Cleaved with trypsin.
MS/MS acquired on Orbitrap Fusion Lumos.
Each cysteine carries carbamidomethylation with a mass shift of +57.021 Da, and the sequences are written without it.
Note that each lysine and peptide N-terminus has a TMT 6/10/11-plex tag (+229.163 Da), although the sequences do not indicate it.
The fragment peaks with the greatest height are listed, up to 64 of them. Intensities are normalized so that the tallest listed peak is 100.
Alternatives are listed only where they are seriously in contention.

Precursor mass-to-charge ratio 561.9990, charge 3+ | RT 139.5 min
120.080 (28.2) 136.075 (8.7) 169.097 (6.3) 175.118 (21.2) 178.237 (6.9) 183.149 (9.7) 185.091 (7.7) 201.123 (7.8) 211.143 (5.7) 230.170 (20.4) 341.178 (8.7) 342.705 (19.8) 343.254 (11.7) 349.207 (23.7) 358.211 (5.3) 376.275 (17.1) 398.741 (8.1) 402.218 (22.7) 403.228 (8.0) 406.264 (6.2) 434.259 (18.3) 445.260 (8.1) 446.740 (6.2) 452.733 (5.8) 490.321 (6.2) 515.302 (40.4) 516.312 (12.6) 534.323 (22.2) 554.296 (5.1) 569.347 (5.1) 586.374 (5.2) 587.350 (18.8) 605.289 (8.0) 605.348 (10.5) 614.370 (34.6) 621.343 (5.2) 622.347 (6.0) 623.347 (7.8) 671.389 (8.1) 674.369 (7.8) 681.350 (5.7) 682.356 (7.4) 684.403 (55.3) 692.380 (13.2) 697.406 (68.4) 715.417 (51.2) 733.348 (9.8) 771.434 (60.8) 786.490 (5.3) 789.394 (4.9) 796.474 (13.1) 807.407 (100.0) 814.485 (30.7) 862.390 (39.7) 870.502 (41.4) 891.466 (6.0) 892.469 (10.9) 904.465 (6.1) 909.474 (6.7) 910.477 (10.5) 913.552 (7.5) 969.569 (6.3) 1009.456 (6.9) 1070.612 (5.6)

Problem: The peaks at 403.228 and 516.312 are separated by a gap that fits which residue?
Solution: It works out to 113.084, which fits leucine or isoleucine (L/I) (residue mass 113.084).

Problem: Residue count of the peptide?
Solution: Number of residues: 14.

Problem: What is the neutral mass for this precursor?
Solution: Neutral mass = 3 × (m/z − 1.00728) = 1682.975 Da.

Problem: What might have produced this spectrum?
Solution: GDIVTVVSPALLDR 0.99

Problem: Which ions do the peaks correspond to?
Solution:
m/z 175.118: y1
m/z 403.228: y3
m/z 516.312: y4
m/z 587.350: y5
m/z 684.403: y6
m/z 342.705: y6^2+
m/z 771.434: y7
m/z 870.502: y8
m/z 969.569: y9
m/z 1070.612: y10
m/z 402.218: b2
m/z 515.302: b3
m/z 614.370: b4
m/z 715.417: b5
m/z 814.485: b6
m/z 913.552: b7
m/z 697.406: b5-H2O
m/z 796.474: b6-H2O
m/z 586.374: a4
m/z 786.490: a6
m/z 169.097: internal PA
m/z 185.091: internal SP
m/z 201.123: internal VT
m/z 230.170: intact tag